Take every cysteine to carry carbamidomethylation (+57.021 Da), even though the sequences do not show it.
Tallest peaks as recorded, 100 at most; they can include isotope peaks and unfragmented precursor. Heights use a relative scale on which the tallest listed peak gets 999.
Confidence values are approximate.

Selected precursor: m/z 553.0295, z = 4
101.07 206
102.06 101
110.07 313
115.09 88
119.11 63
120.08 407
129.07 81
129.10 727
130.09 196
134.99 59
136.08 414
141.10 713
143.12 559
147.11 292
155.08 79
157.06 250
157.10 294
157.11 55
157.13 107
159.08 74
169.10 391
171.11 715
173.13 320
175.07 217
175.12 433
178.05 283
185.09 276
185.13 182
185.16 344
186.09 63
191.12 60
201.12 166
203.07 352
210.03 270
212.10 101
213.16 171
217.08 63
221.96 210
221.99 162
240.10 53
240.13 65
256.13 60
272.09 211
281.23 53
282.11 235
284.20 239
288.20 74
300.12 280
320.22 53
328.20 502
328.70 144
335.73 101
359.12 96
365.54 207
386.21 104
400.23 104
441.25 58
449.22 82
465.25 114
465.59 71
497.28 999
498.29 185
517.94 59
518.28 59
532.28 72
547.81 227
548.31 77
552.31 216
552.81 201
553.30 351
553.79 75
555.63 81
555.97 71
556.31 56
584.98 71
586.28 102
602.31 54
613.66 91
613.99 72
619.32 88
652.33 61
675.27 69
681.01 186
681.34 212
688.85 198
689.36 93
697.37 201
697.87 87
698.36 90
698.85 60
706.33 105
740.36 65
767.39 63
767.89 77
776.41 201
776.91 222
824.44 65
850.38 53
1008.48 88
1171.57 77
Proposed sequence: APSDSSLGTPSDGRPELRGPGR (prob. 99%)
PTMs: none; Calculated monoisotopic mass: 2208.0883 Da; Precursor error: +0.3 ppm; Species: Homo sapiens; Neutral mass: 2208.089 Da
Fragment annotation: 175.12 y1 +R, 386.21 y4 +GPG, 328.20 y6 2+ +LR, 441.25 y8 2+ +PE, 547.81 y10 2+ +GR, 365.54 y10 3+, 697.37 y13 2+ +PSD, 465.25 y13 3+, 776.41 y15 2+ +GT, 517.94 y15 3+, 555.63 y16 3+ +L, 613.66 y18 3+ +SS, 681.01 y20 3+ +SD, 169.10 b2 +AP, 256.13 b3 +S, 157.11 y1-H2O, 688.85 y13-NH3 2+, 767.39 y15-H2O 2+, 767.89 y15-NH3 2+, 824.44 y16-NH3 2+, 141.10 a2, 212.10 int. GPG, 282.11 int. PSD-H2O, 300.12 int. PSD, 102.06 imm E, 328.70 y6 2+ M+1, 465.59 y13 3+ M+1, 518.28 y15 3+ M+1, 555.97 y16 3+ M+1, 556.31 y16 3+ M+2, 613.99 y18 3+ M+1, 681.34 y20 3+ M+1, 689.36 y13-NH3 2+ M+1, 697.87 y13 2+ M+1, 776.91 y15 2+ M+1

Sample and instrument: Organism(s): Homo sapiens. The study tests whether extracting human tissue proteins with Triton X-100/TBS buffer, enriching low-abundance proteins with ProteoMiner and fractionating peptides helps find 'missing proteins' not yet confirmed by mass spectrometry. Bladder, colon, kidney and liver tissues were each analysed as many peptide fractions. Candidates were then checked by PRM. Experimental condition: material: colon tissue; method: LC-MS/MS, Q Exactive HF. Digested with trypsin. Fragmentation | HCD.